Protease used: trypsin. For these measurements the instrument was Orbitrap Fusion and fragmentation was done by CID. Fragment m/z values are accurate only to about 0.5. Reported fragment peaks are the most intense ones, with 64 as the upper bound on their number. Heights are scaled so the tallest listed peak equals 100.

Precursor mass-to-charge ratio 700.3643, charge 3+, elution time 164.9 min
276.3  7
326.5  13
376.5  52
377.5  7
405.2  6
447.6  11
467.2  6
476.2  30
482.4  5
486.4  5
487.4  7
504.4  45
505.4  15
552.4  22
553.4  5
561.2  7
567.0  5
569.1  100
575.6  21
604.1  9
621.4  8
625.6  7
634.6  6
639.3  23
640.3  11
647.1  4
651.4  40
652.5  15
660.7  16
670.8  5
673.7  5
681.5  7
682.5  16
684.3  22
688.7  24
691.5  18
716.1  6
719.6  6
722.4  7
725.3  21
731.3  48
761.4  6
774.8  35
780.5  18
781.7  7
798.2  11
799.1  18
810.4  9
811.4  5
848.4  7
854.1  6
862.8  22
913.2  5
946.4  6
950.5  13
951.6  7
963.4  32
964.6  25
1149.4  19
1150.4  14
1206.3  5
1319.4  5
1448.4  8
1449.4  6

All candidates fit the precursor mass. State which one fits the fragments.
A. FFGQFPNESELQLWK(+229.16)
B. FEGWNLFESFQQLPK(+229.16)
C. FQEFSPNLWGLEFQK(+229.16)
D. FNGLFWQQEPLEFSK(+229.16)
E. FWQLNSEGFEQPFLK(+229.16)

C
Counting the matched b and y ions gives 4 for A, 2 for B, 23 for C, 5 for D and 3 for E.

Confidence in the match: 99%
Explained peaks: 376.5 y1 | 504.4 y2 | 651.4 y3 | 326.5 y3^2 | 780.5 y4 | 447.6 y5^2 | 950.5 y6 | 476.2 y6^2 | 569.1 y7^2 | 625.6 y8^2 | 682.5 y9^2 | 731.3 y10^2 | 774.8 y11^2 | 276.3 b2 | 405.2 b3 | 552.4 b4 | 639.3 b5 | 963.4 b8 | 482.4 b8^2 | 1149.4 b9 | 575.6 b9^2 | 604.1 b10^2 | 660.7 b11^2 | 725.3 b12^2 | 798.2 b13^2 | 862.8 b14^2 | 486.4 y2-H2O | 487.4 y2-NH3 | 621.4 b5-H2O | 716.1 b12-H2O^2 | 377.5 y1+i | 505.4 y2+i | 553.4 b4+i | 640.3 b5+i | 652.5 y3+i | 781.7 y4+i | 951.6 y6+i | 1150.4 b9+i